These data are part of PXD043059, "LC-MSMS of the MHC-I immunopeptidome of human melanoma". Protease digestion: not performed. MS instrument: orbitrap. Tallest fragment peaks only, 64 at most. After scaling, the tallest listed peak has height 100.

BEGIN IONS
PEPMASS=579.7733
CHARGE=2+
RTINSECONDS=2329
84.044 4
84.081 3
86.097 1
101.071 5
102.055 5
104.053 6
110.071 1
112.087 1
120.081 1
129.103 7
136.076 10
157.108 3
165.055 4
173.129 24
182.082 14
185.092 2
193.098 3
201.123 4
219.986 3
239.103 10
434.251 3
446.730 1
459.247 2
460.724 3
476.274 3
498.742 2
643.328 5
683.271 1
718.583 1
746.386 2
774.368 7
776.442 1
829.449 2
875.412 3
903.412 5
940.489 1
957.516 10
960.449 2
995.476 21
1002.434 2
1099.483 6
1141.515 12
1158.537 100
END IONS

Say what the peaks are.
182.082: y1
239.103: y2
683.271: y6
1002.434: y8
476.274: b3
460.724: b7 2+
459.247: b3-NH3
643.328: b5-NH3
774.368: b6-NH3
903.412: b7-NH3
1158.537: precursor
84.044: immonium E-H2O
102.055: immonium E
104.053: immonium M
112.087: immonium R-NH3
136.076: immonium Y

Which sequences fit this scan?
RYRPSMEGY [high, 98%]

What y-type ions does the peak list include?
y1, y2, y6 and y8.

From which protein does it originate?
Catenin delta-1 (CTNND1, O60716), residues 240 to 248.

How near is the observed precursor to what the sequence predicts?
The mass error is +2.8 ppm, as the calculated m/z is 579.7717.

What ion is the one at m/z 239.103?
The ion y2 gives the peak at m/z 239.103; it corresponds to the last 2 residues (GY), charge 1+.